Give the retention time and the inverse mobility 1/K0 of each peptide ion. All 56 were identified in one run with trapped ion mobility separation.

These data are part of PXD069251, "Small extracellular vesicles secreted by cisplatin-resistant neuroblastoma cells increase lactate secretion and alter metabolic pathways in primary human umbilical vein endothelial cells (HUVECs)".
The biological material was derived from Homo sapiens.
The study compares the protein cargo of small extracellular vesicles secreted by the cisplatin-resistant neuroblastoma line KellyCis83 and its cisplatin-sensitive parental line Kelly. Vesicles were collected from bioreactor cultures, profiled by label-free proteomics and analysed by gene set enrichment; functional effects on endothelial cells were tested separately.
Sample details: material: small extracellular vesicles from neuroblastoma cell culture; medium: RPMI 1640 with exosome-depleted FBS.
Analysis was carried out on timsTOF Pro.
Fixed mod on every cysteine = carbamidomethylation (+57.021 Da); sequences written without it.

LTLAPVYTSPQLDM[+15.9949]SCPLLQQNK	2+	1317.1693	44.3	1.312
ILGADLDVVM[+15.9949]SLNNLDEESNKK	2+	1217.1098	43.5	1.348
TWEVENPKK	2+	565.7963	12.6	0.871
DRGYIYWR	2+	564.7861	24.5	0.888
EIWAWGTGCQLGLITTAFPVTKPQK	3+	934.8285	53.1	1.155
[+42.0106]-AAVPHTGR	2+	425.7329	8.9	0.776
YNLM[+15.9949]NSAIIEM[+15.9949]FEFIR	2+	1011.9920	52.3	1.165
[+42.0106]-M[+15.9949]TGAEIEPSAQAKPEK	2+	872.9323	17.0	1.091
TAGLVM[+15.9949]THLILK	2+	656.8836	27.5	0.982
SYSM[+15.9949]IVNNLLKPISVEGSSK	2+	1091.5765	43.6	1.226
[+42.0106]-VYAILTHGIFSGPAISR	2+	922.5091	52.6	1.172
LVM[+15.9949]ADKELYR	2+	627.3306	16.1	0.937
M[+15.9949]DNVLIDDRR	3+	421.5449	15.2	0.733
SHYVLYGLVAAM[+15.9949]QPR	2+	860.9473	32.2	1.166
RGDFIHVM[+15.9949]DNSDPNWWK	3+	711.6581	31.4	0.874
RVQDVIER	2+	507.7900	11.9	0.840
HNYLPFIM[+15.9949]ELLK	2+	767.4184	49.5	1.031
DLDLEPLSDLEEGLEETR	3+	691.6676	51.6	0.940
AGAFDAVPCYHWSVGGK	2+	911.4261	34.6	1.116
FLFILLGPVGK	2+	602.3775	56.1	0.918
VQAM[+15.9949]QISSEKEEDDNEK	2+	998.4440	10.2	1.116
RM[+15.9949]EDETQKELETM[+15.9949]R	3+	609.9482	10.1	0.863
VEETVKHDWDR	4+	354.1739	11.1	0.705
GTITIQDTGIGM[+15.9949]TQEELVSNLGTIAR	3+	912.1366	49.9	1.072
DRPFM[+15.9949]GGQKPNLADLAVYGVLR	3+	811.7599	41.7	0.964
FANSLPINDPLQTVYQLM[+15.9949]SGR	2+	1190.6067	53.0	1.265
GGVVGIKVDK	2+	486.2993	14.6	0.838
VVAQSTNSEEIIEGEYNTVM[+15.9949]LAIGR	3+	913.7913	50.4	1.121
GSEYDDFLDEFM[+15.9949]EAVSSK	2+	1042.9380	53.2	1.164
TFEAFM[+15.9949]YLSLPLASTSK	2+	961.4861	53.3	1.147
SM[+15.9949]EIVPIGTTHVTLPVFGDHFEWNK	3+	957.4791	47.5	1.146
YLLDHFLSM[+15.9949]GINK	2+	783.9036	40.2	1.049
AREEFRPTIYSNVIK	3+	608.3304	25.4	0.851
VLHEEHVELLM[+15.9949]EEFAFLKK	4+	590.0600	40.1	0.893
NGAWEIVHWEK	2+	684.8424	32.3	0.991
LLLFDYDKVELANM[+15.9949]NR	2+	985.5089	41.3	1.178
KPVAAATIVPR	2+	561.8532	15.6	0.897
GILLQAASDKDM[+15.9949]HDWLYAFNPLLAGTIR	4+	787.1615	55.1	0.994
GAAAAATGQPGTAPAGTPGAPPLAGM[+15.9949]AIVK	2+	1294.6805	31.3	1.262
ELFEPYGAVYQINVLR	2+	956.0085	50.0	1.142
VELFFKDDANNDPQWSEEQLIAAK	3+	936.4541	43.0	0.989
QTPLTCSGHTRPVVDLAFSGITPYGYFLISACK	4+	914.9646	51.9	1.152
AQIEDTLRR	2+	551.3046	13.7	0.878
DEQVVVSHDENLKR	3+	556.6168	12.9	0.813
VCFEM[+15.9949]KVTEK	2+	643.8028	13.7	0.944
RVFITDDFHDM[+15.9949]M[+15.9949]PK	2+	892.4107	21.7	1.097
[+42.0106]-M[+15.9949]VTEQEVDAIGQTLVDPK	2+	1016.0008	51.5	1.284
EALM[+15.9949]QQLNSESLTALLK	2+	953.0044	45.1	1.161
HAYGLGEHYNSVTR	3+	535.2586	13.3	0.839
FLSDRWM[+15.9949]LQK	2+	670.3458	26.5	0.945
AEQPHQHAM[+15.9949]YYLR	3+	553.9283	11.1	0.849
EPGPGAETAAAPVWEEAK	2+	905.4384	29.5	1.085
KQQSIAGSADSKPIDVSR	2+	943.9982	13.4	1.100
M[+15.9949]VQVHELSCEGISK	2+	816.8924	18.6	1.050
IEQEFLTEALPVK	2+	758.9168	41.2	1.024
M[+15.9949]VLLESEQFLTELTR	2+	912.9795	51.3	1.116